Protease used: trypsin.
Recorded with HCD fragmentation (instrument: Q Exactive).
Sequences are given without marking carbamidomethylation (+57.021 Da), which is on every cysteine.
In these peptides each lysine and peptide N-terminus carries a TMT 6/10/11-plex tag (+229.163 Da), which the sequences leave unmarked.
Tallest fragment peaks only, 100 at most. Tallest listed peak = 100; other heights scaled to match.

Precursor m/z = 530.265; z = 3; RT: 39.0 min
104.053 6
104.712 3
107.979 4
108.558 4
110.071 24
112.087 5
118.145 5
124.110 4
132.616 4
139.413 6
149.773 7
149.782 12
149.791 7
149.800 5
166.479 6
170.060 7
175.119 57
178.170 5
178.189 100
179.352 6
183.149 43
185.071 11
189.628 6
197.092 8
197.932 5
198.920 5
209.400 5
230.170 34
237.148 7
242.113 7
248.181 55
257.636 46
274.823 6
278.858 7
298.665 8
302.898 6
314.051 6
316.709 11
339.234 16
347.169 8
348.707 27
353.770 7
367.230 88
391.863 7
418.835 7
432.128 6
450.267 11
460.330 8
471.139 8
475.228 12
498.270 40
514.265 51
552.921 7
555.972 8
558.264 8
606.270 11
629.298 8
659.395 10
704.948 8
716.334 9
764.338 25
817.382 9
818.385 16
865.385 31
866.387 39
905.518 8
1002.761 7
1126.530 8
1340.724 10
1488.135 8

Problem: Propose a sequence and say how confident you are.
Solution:
* HM[+15.9949]PITSAMQGDR, 95%

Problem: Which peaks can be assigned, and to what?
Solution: 104.05 = Imm-M; 110.07 = Imm-H; 112.09 = Imm-R-NH3; 175.12 = y1; 230.17 = intact tag; 257.64 = b2++; 339.23 = a1; 347.17 = y3; 367.23 = b1; 450.27 = b2-CH4SO; 475.23 = y4; 514.27 = b2; 606.27 = y5; 764.34 = y7; 865.39 = y8

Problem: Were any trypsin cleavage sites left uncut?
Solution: Missed sites: 0.

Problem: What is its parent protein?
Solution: Selenocysteine-specific elongation factor (EEFSEC, P57772), residues 274 to 285.

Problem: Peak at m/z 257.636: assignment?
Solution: mz=257.636; ion=b2++; description=the first 2 residues (HM), charge 2+